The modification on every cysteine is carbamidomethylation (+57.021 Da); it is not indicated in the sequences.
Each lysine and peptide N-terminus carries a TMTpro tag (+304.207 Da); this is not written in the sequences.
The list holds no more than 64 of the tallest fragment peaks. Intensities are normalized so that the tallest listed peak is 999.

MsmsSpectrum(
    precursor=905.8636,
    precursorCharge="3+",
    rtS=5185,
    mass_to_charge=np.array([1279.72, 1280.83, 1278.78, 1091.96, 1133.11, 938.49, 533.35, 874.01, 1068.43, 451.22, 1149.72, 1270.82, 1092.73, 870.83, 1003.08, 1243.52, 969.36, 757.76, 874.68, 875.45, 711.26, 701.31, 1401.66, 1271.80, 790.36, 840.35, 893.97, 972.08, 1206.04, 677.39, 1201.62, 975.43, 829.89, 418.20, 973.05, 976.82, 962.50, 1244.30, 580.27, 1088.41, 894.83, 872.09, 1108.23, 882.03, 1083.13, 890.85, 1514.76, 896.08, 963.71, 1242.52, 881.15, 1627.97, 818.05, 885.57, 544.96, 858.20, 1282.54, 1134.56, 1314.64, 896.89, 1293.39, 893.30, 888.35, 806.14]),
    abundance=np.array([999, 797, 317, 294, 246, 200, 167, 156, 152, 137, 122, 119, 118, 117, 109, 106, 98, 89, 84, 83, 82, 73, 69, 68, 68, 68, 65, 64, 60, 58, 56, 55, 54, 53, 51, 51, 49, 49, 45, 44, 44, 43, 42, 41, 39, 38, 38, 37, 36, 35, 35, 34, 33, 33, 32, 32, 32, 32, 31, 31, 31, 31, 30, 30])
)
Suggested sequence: LN[+0.9840]SGLGQLILKEEMEK - secure, 98%
Modified residues: deamidation on N2
Molecular formula: C102[13C]21H210N22[15N]6O36S
Intensity explained: 42%
Stretches of unproven order: S3-G4, G6-Q7
What each peak is: y1 451.22; y2 580.27; y3 711.26; y4 840.35; y5 969.36; y6 1401.66; y6^2+ 701.31; y7 1514.76; y7^2+ 757.76; y8 1627.97; y9^2+ 870.83; y14^2+ 1091.96; y15^2+ 1149.72; b1 418.20; b2 533.35; b4 677.39; b5 790.36; b7 975.43; b8 1088.41; b8^2+ 544.96; b9 1201.62; b10 1314.64; b11^2+ 874.01; b12^2+ 938.49; b13^2+ 1003.08; b14^2+ 1068.43; b15^2+ 1133.11; y14-H2O^2+ 1083.13

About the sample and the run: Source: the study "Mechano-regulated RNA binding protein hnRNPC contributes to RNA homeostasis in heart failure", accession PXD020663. The sample was sourced from Homo sapiens. The study asks how extracellular matrix remodelling in heart failure changes the RNA-binding protein hnRNPC, its localisation to the sarcomeric Z-disk, and alternative splicing. The proteomics part uses hnRNPC immunoprecipitation and TMT-labelled quantitative proteomics. The protein sample was treated with trypsin for digestion. Tandem mass spectra were obtained on Orbitrap Fusion Lumos by means of CID fragmentation. The fragment scans are low resolution (about ±0.5 m/z).